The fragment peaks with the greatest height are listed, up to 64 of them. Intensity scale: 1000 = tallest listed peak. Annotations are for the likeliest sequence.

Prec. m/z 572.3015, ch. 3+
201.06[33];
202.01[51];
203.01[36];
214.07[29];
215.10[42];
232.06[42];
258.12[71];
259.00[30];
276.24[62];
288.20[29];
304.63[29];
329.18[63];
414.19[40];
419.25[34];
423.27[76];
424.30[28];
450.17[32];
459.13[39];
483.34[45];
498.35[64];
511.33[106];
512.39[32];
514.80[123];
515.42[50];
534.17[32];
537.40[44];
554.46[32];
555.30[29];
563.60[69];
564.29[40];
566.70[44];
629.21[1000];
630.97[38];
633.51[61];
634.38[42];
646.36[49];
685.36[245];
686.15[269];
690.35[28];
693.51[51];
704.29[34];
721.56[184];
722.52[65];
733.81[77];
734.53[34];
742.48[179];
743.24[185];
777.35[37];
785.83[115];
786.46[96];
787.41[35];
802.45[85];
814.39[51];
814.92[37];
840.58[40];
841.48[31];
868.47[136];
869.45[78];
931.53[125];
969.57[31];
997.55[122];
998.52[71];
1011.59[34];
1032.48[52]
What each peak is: {"b3-18": 214.07, "b3": 232.06, "y2": 288.20, "b5": 459.13, "y4": 498.35, "y8^2": 514.80, "y10^2": 629.21, "y11^2": 685.36, "y12^2": 742.48, "y13^2": 785.83, "y14^2": 814.39}
Potential peptides:
1) SGSNLDIENMRPLIR 99%
PTMs: none | Precursor error: -0.3 ppm | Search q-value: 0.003 | Precursor neutral mass: 1713.883 Da | Order taken from the database: D6-I7, E8-R11, P12-L13, I14-R15

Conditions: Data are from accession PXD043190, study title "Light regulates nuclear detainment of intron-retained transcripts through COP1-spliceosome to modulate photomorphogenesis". Source organism: Arabidopsis thaliana. Sample conditions: genotype: DCS6 overexpression (YFP tag); treatment: immunoprecipitation bait DCS6 (YFP tag). The digestion used trypsin. Fragmentation by HCD; spectra measured on Orbitrap Fusion. Fragment tolerance: 0.5 m/z.